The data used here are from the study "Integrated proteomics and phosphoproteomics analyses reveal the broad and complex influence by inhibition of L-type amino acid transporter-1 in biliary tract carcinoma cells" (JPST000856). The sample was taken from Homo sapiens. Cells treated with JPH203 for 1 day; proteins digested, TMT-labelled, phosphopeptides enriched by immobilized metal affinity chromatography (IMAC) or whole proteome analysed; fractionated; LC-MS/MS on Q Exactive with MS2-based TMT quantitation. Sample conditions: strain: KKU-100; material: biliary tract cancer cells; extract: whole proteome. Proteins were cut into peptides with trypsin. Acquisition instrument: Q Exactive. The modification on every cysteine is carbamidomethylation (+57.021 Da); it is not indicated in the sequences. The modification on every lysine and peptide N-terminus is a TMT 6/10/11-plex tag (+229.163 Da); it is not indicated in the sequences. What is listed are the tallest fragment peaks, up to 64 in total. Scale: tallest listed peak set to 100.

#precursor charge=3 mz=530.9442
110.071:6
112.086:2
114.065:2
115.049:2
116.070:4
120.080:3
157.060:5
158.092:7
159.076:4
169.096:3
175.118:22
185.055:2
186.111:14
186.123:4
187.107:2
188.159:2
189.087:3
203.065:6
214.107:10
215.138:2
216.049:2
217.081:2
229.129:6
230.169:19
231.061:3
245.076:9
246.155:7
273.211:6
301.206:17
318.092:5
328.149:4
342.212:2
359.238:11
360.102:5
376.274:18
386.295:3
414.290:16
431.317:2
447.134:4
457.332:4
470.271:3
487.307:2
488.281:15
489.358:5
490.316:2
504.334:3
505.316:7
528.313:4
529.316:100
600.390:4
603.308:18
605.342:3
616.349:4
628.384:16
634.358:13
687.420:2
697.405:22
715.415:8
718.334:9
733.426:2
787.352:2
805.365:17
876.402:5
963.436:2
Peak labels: 175.118: y_1, 246.155: y_2, 359.238: y_3, 488.281: y_4, 603.308: y_5, 718.334: y_6, 805.365: y_7, 876.402: y_8, 963.436: y_9, 301.206: b_1, 414.290: b_2, 529.316: b_3, 628.384: b_4, 715.415: b_5, 158.092: y_1-NH3, 229.129: y_2-NH3, 342.212: y_3-NH3, 470.271: y_4-H2O, 787.352: y_7-H2O, 697.405: b_5-H2O, 273.211: a_1, 386.295: a_2, 600.390: a_4, 687.420: a_5, 159.076: int(SA), 169.096: int(VS-H2O), 185.055: int(SD-H2O), 187.107: int(VS), 203.065: int(SD), 217.081: int(DE-CO), 231.061: int(DD), 245.076: int(DE), 318.092: int(SDD), 360.102: int(DDE), 447.134: int(SDDE), 112.086: imm. R-NH3, 230.169: whole tag
First choice: ALDVSASDDEIAR
Chance of being right: 99%
Chemical formula: C63[13C]4H112N17[15N]O26 | Error: +0.5 ppm | Backbone bonds with an ion: 12 of 12 | Taxon: Homo sapiens